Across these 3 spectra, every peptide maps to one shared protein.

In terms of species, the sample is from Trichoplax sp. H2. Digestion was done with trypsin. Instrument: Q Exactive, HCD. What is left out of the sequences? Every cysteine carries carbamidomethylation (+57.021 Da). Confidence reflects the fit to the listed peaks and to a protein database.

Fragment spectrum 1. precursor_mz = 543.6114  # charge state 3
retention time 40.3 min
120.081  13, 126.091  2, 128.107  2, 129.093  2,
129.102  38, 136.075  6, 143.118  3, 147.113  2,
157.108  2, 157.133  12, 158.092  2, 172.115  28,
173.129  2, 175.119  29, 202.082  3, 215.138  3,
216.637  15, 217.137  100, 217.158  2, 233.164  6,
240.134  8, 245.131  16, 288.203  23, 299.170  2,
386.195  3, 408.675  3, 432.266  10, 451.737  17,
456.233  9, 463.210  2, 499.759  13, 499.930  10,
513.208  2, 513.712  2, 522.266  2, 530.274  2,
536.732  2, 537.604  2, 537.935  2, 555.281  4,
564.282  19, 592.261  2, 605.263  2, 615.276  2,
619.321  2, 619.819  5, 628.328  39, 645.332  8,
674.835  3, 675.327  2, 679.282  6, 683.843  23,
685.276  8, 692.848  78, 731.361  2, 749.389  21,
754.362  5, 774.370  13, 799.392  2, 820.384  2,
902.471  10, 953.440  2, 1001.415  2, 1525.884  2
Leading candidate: MIEKENISHDTRR (very high)
Marked peaks:
175.119 y1
432.266 y3
216.637 y3++
386.195 y6++
499.759 y8++
564.282 y9++
628.328 y10++
692.848 y11++
749.389 y12++
499.930 y12+++
245.131 b2
157.108 y1-H2O
158.092 y1-NH3
754.362 y6-NH3
619.321 y10-H2O++
619.819 y10-NH3++
683.843 y11-H2O++
217.137 a2
537.604 p-H2O+++
537.935 p-NH3+++

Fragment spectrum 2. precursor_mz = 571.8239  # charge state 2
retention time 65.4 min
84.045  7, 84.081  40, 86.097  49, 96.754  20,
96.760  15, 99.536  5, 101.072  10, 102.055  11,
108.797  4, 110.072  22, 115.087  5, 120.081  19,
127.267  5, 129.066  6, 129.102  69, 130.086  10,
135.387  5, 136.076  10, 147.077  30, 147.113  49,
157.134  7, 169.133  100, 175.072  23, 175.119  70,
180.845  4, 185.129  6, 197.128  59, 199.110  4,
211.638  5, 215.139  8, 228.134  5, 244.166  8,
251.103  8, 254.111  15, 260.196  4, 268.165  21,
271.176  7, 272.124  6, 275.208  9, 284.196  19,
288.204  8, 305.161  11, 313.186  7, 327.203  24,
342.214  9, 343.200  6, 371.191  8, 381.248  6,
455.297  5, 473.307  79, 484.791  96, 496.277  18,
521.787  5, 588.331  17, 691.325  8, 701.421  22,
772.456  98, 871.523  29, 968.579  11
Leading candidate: SSPVALDPTKK (very high)
Marked peaks:
147.113 y1
275.208 y2
473.307 y4
588.331 y5
701.421 y6
772.456 y7
871.523 y8
968.579 y9
484.791 y9++
175.072 b2
272.124 b3
371.191 b4
129.102 y1-H2O
130.086 y1-NH3
455.297 y4-H2O
254.111 b3-H2O
147.077 a2
343.200 a4
157.134 int(AL-CO)
169.133 int(PV-CO)
185.129 int(AL)
197.128 int(PV)
268.165 int(PVA)
284.196 int(VAL)
327.203 int(PTK)
381.248 int(PVAL)
496.277 int(PVALD)
84.081 K-NH3 immonium
86.097 L/I immonium

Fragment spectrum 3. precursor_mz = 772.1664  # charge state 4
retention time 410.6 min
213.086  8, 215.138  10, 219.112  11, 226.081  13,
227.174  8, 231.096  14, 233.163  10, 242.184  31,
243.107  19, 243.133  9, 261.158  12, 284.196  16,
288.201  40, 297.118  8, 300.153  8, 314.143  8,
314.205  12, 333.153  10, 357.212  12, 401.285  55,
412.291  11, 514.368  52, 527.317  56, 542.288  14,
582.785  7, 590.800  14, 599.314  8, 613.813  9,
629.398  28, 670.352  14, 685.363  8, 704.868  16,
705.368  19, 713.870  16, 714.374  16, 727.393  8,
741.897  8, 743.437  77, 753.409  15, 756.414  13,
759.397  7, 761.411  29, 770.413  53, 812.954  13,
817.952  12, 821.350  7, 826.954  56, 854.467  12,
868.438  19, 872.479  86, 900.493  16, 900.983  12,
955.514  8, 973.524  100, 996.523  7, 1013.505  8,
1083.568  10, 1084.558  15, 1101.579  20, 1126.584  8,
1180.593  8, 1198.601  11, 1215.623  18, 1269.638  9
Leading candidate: AVLKDPEDKTELSLLFANQTENDILLR (very high)
Marked peaks:
288.201 y2
401.285 y3
514.368 y4
629.398 y5
743.437 y6
872.479 y7
973.524 y8
1101.579 y9
1215.623 y10
284.196 b3
412.291 b4
527.317 b5
753.409 b7
868.438 b8
996.523 b9
613.813 b11++
670.352 b12++
713.870 b13++
770.413 b14++
826.954 b15++
900.493 b16++
854.467 y7-H2O
955.514 y8-H2O
1083.568 y9-H2O
1084.558 y9-NH3
542.288 y9-H2O++
1198.601 y10-NH3
599.314 y10-H2O++
1269.638 y11-NH3
704.868 b13-H2O++
761.411 b14-H2O++
817.952 b15-H2O++
213.086 int(DP)
215.138 int(EL-CO)
219.112 int(FA)
227.174 int(LL)
231.096 int(TE)
233.163 int(LF-CO)
242.184 int(LK)
243.107 int(NQ)
243.133 int(EL)
261.158 int(LF)
314.143 int(ANQ)
314.205 int(LSL)
333.153 int(FAN)
357.212 int(LKD)
705.368 b13-H2O++ isotope
714.374 b13++ isotope

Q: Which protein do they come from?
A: NADH-cytochrome b5 reductase (TRIADDRAFT_52127, B3RLU5, Trichoplax adhaerens).

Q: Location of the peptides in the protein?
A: SSPVALDPTKK (105-115), MIEKENISHDTRR (120-132), AVLKDPEDKTELSLLFANQTENDILLR (266-292).

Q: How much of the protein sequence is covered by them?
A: 51 out of 381 residues (13%).